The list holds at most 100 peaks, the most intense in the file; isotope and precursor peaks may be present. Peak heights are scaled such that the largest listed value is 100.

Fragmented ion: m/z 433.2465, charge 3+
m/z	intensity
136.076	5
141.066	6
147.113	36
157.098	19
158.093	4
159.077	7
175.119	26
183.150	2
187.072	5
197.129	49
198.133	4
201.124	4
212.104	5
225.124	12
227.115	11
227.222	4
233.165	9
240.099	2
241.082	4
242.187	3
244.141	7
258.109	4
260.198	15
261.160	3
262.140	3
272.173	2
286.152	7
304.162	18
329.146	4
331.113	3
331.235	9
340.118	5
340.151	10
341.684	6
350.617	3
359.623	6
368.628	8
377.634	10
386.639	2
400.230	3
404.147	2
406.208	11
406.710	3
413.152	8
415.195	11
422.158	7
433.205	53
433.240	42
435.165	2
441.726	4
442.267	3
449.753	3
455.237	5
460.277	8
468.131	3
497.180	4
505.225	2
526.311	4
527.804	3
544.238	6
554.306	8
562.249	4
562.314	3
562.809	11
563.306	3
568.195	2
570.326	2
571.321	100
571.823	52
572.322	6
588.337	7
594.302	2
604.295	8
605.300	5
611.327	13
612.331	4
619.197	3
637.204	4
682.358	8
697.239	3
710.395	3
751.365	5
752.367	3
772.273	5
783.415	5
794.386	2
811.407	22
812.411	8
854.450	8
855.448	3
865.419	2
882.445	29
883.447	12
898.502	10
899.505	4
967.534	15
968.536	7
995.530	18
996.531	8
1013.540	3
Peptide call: GVSRPNVQEALK
How sure: 99%
Lower-ranked matches: n/a
PTMs: none
Chemical formula: C55H96N18O18
Calculated mass: 1296.7150 Da
Matched intensity: 35%
Source protein: 28S ribosomal protein S36, mitochondrial (kgd4, A8WHV7)
Protein's organism: Danio rerio
Observed mass: 1296.718 Da
Order not fixed by the main ion series: G1-V2, P5-N6
Explained peaks: 147.113 -> y1 | 157.098 -> b2 | 242.187 -> y2-18 | 260.198 -> y2 | 329.146 -> int QEA | 331.235 -> y3 | 400.230 -> b4 | 442.267 -> y4-18 | 449.753 -> y8(2+) | 455.237 -> int SRPN | 460.277 -> y4 | 527.804 -> y9(2+) | 562.314 -> y10-18(2+) | 562.809 -> y10-17(2+) | 563.306 -> y10-17(2+)+i | 570.326 -> y5-18 | 571.321 -> y10(2+) | 571.823 -> y10(2+)+i | 572.322 -> y10(2+)+2i | 588.337 -> y5 | 594.302 -> b6-17 | 611.327 -> b6 | 612.331 -> b6+i | 710.395 -> b7 | 898.502 -> y8 | 899.505 -> y8+i

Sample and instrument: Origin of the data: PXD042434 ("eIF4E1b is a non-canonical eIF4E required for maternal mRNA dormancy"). The sample comes from Danio rerio. Proteolysis: trypsin. The technique used to fragment the peptides was HCD.